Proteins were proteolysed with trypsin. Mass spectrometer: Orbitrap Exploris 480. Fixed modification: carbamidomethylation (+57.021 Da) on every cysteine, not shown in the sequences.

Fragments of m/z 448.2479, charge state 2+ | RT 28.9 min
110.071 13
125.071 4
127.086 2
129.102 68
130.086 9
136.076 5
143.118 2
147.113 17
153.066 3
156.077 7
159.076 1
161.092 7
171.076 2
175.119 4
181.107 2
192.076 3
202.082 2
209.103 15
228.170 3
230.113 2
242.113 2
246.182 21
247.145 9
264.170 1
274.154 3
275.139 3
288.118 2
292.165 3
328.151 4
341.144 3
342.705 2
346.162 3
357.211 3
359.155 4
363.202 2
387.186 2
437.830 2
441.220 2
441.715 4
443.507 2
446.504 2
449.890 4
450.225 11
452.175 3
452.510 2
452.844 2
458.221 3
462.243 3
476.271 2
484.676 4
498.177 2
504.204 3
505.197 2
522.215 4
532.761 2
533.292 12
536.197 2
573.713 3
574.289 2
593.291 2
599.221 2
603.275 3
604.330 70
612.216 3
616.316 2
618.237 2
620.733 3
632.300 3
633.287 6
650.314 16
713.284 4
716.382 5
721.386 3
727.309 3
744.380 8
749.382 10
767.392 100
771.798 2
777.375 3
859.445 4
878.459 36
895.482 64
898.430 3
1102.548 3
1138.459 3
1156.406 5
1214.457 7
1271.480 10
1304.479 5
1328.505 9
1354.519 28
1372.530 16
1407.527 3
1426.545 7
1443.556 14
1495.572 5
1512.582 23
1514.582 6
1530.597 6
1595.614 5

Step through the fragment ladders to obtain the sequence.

The precursor is at m/z 448.2479, its charge is 2+, and its neutral mass is 894.481 Da.

The y ions, taken from the C-terminus, build up from water plus a proton (19.018):
y1 147.113: +128.095 = K
y2 246.182: +99.069 = V
y4 476.271: +230.089 = a gap that fits E + T, or M + V (order open)
y5 533.292: +57.021 = G
y6 604.330: +71.038 = A
y7 767.392: +163.062 = Y
MH+ minus the last y ion: 128.10 = K

b ladder as read from the N-terminus, with a proton (1.007) as the base:
b2 292.165: +291.158 = a gap that fits K + Y (order open)
b3 363.202: +71.037 = A
b? 650.314: +287.112 = a gap that fits T + W (order open)
b? 749.382: +99.068 = V
Taking water and the last b ion from MH+ leaves 128.10 = K

Together the steps give KYAG[230.089 Da]VK, with each open stretch written as its mass.

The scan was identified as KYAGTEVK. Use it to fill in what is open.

230.089: TE, 230.090 by calculation
The peptide's calculated mass is 894.481 Da.

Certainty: secure
Labelled peaks: y1-18 = 129.102 | y1-17 = 130.086 | immonium Y = 136.076 | y1 = 147.113 | y2-18 = 228.170 | internal AGT = 230.113 | y2 = 246.182 | a2 = 264.170 | b2-18 = 274.154 | b2-17 = 275.139 | internal GTE = 288.118 | b2 = 292.165 | y3-18 = 357.211 | internal AGTE = 359.155 | b3 = 363.202 | internal GTEV = 387.186 | y4 = 476.271 | y5 = 533.292 | y6 = 604.330 | b6-18 = 632.300 | b6-17 = 633.287 | b6 = 650.314 | a7 = 721.386 | b7 = 749.382 | y7 = 767.392 | parent = 895.482